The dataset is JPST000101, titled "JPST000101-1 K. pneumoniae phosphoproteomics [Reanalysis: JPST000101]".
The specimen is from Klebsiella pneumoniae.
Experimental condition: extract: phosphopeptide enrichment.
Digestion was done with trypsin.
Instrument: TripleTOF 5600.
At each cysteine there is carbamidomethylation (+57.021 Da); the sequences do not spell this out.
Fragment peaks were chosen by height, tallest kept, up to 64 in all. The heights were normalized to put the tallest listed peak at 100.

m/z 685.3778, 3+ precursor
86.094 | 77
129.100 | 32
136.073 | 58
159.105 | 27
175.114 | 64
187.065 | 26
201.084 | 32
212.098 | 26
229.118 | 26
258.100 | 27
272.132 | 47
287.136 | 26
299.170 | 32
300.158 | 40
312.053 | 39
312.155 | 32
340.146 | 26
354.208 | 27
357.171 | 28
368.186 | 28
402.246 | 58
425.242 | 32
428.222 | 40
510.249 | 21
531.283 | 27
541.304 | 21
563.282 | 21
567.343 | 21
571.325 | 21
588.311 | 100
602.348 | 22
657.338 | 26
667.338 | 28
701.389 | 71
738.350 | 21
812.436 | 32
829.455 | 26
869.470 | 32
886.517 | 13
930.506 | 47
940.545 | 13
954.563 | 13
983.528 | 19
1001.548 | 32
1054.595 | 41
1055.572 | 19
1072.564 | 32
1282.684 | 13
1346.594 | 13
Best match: LAVGEALTNIAATQIGELNR
Chance of being right: 99%
Chemical formula: C88H152N26O30
Calculated mass: 2053.1168 Da
Mass error: -2.5 ppm
Share of listed intensity explained: 44%
Peak identities: 588.311 [y5]; 86.094 [L/I immonium]; 701.389 [y6]; 402.246 [y3]; 272.132 [y2-NH3]; 930.506 [y8]; 300.158 [int(IGE)]; 299.170 [int(NIA)]; 1001.548 [y9]; 812.436 [y7-NH3]; 869.470 [b9]; 1072.564 [y10]; 531.283 [y4]; 829.455 [y7]; 541.304 [b6]; 983.528 [y9-H2O]; 1282.684 [y12-NH3]